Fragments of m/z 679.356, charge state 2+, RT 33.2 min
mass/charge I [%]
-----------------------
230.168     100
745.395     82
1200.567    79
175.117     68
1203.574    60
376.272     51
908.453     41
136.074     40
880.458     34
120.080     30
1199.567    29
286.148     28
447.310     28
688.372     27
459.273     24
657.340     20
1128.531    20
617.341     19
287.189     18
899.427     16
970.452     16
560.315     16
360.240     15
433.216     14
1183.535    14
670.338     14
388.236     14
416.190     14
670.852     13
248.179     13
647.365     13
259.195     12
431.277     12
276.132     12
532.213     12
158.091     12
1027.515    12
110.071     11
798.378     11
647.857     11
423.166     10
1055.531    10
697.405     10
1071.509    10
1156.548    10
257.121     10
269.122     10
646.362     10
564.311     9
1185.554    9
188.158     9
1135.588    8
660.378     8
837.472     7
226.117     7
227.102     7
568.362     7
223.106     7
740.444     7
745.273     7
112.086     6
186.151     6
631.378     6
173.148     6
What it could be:
1) [TMT6plex]-GTATGAGYFQR, 0.99
PTMs: a TMT 6/10/11-plex tag on the N-terminus
Chemical formula: C57[13C]4H93N16[15N]O18
Monoisotopic mass: 1356.6989 Da
Backbone bonds with an ion: 10 of 10
Order not shown by the fragments: none
Fragment assignments:
- 112.086: immonium R-NH3
- 120.080: immonium F
- 136.074: immonium Y
- 158.091: y1-NH3+
- 175.117: y1+
- 230.168: intact tag
- 259.195: a1+
- 276.132: int FQ
- 286.148: y2-NH3+
- 287.189: b1+
- 360.240: a2+
- 388.236: b2+
- 431.277: a3+
- 433.216: y3-NH3+
- 459.273: b3+
- 560.315: b4+
- 617.341: b5+
- 660.378: a6+
- 670.338: y5+
- 670.852: precursor-NH3++
- 688.372: b6+
- 745.395: b7+
- 798.378: y7+
- 880.458: a8+
- 899.427: y8+
- 908.453: b8+
- 970.452: y9+
- 1055.531: b9+
- 1071.509: y10+

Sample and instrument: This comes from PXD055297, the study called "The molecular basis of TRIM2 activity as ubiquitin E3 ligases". The study's record names Homo sapiens and Mus musculus. The sample: method: TMT isobaric labelling, high pH reversed-phase fractionation, nanoLC-MS/MS DDA; fraction: fraction 11. Protein digestion was performed with trypsin. Peptide fragmentation: HCD.